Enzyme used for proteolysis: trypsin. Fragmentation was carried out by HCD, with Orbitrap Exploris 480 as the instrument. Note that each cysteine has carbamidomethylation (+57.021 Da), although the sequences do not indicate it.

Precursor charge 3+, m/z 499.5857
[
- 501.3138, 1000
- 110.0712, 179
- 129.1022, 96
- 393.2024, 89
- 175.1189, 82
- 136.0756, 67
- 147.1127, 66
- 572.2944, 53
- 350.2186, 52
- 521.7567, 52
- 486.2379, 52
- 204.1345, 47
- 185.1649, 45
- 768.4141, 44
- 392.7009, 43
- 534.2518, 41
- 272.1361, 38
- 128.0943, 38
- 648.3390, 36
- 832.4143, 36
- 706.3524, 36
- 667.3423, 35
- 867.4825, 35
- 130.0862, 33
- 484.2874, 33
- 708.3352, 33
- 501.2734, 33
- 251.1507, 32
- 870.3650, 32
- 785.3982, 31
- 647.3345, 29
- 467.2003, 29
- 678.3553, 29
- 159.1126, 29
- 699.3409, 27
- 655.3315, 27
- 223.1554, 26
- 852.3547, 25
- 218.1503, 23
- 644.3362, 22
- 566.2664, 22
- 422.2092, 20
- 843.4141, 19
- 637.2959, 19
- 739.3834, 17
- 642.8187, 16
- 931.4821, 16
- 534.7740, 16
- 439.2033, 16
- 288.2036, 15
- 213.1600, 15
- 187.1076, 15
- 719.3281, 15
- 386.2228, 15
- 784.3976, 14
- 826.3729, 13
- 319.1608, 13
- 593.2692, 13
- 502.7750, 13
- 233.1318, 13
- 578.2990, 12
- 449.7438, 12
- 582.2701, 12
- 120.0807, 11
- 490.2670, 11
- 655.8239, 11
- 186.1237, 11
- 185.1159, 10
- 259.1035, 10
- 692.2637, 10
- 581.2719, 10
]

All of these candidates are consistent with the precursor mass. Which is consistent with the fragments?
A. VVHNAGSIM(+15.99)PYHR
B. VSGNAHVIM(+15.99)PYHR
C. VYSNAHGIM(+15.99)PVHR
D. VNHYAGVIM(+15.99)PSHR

B - VSGNAHVIM(+15.99)PYHR. Matched b and y ions: 7 for A, 10 for B, 4 for C and 2 for D.

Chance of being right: 99%
Assignments:
- 110.0712: imm H
- 136.0756: imm Y
- 159.1126: a2
- 175.1189: y1
- 187.1076: b2
- 502.7750: y8-CH4SO^2
- 534.7740: y8^2
- 566.2664: b6
- 572.2944: y4
- 655.3315: y5-CH4SO
- 655.8239: y11^2
- 667.3423: y12-CH4SO^2
- 699.3409: y12^2
- 719.3281: y5
- 768.4141: y6-CH4SO
- 832.4143: y6
- 867.4825: y7-CH4SO
- 931.4821: y7